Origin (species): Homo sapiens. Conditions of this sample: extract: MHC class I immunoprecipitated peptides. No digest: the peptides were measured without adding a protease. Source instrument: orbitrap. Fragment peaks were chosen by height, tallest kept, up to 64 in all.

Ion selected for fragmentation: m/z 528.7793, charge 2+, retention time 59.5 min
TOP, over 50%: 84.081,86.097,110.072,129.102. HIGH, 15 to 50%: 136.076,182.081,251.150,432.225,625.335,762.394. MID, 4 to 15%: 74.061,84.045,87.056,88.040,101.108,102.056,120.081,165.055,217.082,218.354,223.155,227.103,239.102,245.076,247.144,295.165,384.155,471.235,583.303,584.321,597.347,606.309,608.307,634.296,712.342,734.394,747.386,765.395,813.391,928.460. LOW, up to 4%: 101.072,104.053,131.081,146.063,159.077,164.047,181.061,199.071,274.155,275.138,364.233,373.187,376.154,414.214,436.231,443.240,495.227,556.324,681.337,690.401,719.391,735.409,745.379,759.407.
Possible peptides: {"KYGYIHLY": "low", "KYGYLHLY": "low"}
The sequence fits with Ile and with Leu.
Peak identities (first sequence): 84.081: K-NH3 immonium; 86.097: L/I immonium; 101.108: a1; 110.072: H immonium; 136.076: Y immonium; 182.081: y1; 223.155: internal IH-CO; 251.150: internal IH; 274.155: b2-H2O; 275.138: b2-NH3; 295.165: y2; 364.233: internal IHL; 373.187: b6-NH3++; 384.155: internal YGY; 414.214: y3-H2O; 432.225: y3; 471.235: internal GYIH; 495.227: b4-NH3; 608.307: b5-NH3; 625.335: b5; 762.394: b6; 765.395: y6; 928.460: y7